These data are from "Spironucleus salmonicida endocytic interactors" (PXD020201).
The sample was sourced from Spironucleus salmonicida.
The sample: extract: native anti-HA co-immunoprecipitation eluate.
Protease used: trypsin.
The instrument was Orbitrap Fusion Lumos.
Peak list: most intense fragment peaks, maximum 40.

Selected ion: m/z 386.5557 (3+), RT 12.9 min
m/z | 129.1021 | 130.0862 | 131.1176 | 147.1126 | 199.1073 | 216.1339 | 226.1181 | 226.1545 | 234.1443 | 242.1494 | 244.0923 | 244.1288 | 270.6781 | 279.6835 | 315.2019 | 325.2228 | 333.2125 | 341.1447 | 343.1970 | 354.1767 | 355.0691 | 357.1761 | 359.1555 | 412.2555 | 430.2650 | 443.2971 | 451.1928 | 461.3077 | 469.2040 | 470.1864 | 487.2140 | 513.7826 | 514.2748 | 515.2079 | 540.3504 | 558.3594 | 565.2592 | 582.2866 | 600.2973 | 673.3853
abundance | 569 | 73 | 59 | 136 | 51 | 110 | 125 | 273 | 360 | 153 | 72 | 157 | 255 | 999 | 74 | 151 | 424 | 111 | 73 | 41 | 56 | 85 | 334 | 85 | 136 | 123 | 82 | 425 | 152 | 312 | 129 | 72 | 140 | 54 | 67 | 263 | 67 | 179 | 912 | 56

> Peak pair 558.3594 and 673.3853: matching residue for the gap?
The gap equals 115.0259 and corresponds to aspartate (D), which has a residue mass of 115.0269.

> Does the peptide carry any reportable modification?
No, there is none to report.

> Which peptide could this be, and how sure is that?
IQDKDPKVSK
Probability: 99%

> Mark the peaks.
m/z 129.10: y1-H2O
m/z 130.09: y1-NH3
m/z 147.11: y1
m/z 216.13: y2-H2O
m/z 226.15: int(PK)
m/z 234.14: y2
m/z 242.15: b2
m/z 244.09: int(QD)
m/z 244.13: int(DK)
m/z 270.68: y5-H2O++
m/z 279.68: y5++
m/z 315.20: y3-H2O
m/z 325.22: int(PKV)
m/z 333.21: y3
m/z 357.18: b3
m/z 359.16: int(DKD)
m/z 412.26: int(PKVS)
m/z 443.30: y4-H2O
m/z 461.31: y4
m/z 487.21: int(QDKD)
m/z 513.78: y9-H2O++
m/z 514.27: y9-NH3++
m/z 540.35: y5-H2O
m/z 558.36: y5
m/z 582.29: b5-H2O
m/z 600.30: b5
m/z 673.39: y6

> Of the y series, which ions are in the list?
y1, y2, y3, y4, y5 and y6.

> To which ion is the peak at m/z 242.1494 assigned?
m/z: 242.1494 | Ion: b2 | Description: the first 2 residues (IQ), charge 1+

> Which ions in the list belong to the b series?
b2, b3 and b5.

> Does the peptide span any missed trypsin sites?
2 in total, after K4 and K7.